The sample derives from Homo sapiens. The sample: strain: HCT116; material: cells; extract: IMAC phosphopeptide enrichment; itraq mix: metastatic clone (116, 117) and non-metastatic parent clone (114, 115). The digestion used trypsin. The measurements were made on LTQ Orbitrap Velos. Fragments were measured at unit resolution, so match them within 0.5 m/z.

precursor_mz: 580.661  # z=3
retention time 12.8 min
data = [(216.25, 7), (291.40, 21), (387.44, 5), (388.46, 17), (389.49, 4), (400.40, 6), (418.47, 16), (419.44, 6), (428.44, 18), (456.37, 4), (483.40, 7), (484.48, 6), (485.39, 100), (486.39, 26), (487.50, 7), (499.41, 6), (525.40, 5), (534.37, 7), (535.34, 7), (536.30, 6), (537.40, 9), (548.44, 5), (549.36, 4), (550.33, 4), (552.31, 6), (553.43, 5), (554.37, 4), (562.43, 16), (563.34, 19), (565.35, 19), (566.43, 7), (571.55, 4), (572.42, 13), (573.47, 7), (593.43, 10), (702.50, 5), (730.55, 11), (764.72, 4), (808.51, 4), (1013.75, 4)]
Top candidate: (itraq4)-IGIHHK(itraq4)NS(ph)PPK(itraq4)
Chance of being right: 99%
Formula: C67[13C]9H127N21[15N]3O20P | Cleavages seen: 6 of 10 | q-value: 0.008 | Protein match: Angiogenic factor with G patch and FHA domains 1 (AGGF1, Q8N302)
Identified fragments:
- y1, 291.40
- y2, 388.46
- y2 iso1, 389.49
- a3, 400.40
- b3, 428.44
- y3, 485.39
- y3 iso1, 486.39
- a4, 537.40
- b4, 565.35
- b4 iso1, 566.43
- b5, 702.50